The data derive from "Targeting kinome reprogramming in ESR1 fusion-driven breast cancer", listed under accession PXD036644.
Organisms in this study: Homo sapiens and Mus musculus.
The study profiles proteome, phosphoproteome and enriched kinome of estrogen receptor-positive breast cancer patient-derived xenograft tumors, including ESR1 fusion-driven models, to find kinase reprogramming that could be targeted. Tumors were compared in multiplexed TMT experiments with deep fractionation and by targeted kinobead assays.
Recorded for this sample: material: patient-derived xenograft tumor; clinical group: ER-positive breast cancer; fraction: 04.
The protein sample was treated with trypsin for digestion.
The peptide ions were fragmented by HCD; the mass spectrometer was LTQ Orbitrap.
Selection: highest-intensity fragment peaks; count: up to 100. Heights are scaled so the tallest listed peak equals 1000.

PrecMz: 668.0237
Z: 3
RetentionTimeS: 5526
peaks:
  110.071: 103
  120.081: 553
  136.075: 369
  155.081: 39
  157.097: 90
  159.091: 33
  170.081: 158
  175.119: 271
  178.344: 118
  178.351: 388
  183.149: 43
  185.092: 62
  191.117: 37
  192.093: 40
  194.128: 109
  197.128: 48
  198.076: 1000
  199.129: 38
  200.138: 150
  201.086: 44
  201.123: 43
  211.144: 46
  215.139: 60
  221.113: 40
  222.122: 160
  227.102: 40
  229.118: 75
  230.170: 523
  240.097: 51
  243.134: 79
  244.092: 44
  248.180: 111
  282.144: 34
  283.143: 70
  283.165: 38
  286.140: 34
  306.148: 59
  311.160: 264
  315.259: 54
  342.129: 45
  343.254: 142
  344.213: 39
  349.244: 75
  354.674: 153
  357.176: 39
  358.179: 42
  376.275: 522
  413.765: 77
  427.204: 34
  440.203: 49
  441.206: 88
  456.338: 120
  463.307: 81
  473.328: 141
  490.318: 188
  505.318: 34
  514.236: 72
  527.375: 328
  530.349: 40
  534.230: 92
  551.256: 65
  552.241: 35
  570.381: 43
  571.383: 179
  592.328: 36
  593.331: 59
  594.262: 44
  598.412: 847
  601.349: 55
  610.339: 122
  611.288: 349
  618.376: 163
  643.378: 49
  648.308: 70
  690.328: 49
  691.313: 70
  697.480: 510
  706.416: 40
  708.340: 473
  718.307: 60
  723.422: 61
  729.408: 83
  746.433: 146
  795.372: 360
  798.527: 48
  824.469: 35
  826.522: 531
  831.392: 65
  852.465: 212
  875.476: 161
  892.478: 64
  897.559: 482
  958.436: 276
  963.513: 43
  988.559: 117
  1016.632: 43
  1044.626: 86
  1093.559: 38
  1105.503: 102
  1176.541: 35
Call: (+229.16)-LLAAVEAFYSPPSHDR, probability 99%
Mass error: -1.5 ppm
Share of listed intensity explained: 53%
Order not shown by the fragments: H14-D15
Matched peaks: {"175.119": "y1", "427.204": "y3", "514.236": "y4", "611.288": "y5", "306.148": "y5++", "708.340": "y6", "354.674": "y6++", "795.372": "y7", "958.436": "y8", "1105.503": "y9", "1176.541": "y10", "343.254": "b1", "456.338": "b2", "527.375": "b3", "598.412": "b4", "697.480": "b5", "826.522": "b6", "897.559": "b7", "1044.626": "b8", "594.262": "y5-NH3", "690.328": "y6-H2O", "691.313": "y6-NH3", "315.259": "a1", "798.527": "a6", "1016.632": "a8", "157.097": "int(SP-CO)", "185.092": "int(SP)", "201.086": "int(EA)", "201.123": "int(VE-CO)", "229.118": "int(VE)", "282.144": "int(SPP)", "534.230": "int(PPSHD)", "110.071": "imm. H", "120.081": "imm. F", "136.075": "imm. Y", "230.170": "whole tag"}